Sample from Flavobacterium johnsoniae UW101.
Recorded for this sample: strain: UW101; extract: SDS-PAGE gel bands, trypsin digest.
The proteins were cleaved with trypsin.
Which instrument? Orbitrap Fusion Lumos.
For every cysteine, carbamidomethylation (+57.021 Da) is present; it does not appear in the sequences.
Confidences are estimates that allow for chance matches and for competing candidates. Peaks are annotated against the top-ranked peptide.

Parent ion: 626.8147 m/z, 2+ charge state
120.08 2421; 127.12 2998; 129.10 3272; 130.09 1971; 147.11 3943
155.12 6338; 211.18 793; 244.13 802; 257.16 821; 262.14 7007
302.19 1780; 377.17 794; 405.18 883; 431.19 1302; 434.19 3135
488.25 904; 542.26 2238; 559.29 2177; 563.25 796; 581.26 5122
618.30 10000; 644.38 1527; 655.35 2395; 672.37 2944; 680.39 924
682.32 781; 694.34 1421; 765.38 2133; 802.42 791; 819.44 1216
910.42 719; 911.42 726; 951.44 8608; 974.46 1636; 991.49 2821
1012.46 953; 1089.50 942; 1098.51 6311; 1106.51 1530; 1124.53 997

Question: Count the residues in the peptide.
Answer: A total of 11 residues.

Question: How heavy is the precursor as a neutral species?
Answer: Mass (neutral) 1251.615 Da, computed as (m/z − 1.00728) × 2.

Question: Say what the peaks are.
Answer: 147.11 y1 +K; 262.14 y2 +D; 377.17 y3 +D; 434.19 y4 +G; 581.26 y5 +F; 694.34 y6 +I; 765.38 y7 +A; 951.44 y9 +GE; 1098.51 y10 +F; 155.12 b1 +[Delta:H(2)C(2)]-K; 302.19 b2 +F; 488.25 b4 +GE; 559.29 b5 +A; 672.37 b6 +I; 819.44 b7 +F; 991.49 b9 +GD; 1106.51 b10 +D; 129.10 y1-H2O; 130.09 y1-NH3; 244.13 y2-H2O; 563.25 y5-H2O; 542.26 b5-NH3; 655.35 b6-NH3; 802.42 b7-NH3; 974.46 b9-NH3; 1089.50 b10-NH3; 127.12 a1; 644.38 a6; 618.30 precursor-NH3++; 405.18 int(FGEA); 120.08 imm. F

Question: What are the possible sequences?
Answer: [Delta:H(2)C(2)]-KFGEAIFGDDK [0.90]

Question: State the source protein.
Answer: Small ribosomal subunit protein uS4 (rpsD, A5FN16), residues 14 to 24.

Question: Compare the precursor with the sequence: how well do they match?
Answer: The deviation from the calculated m/z of 626.8141 is +1.0 ppm.